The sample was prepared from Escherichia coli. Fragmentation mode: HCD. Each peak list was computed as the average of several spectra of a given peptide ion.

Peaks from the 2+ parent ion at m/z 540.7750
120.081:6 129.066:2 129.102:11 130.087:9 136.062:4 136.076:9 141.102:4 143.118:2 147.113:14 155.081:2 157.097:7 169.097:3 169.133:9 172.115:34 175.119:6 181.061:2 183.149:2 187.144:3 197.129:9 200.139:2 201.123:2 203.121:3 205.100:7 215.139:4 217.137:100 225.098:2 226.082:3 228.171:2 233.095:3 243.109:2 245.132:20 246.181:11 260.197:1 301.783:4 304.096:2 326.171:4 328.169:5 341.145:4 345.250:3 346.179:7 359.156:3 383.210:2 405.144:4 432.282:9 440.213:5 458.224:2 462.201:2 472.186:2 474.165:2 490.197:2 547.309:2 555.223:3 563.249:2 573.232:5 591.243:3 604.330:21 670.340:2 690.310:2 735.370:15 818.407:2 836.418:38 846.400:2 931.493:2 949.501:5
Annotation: 147.11: y1 +K | 246.18: y2 +V | 345.25: y3 +V | 432.28: y4 +S | 547.31: y5 +D | 604.33: y6 +G | 735.37: y7 +M | 836.42: y8 +T | 949.50: y9 +L | 245.13: b2 +ML | 346.18: b3 +T | 129.10: y1-H2O | 130.09: y1-NH3 | 228.17: y2-H2O | 818.41: y8-H2O | 931.49: y9-H2O | 328.17: b3-H2O | 217.14: a2 | 187.14: internal-LT-CO | 197.13: internal-LT-H2O | 205.10: internal-TM-CO | 215.14: internal-LT | 233.10: internal-TM | 304.10: internal-MGD | 359.16: internal-GDSV | 405.14: internal-TMGD
Likeliest peptide: MLTMGDSVVK
Est. probability: 0.99
Modified residues: none | Chemical formula: C45H81N11O15S2 | Monoisotopic mass: 1079.5355 Da | Matched intensity: 67% | Cleavages seen: 9 of 9 | From protein: Putative permease PerM (perM, P0AFI9) | Protein positions: 141-150 | Residues the ladder does not order: none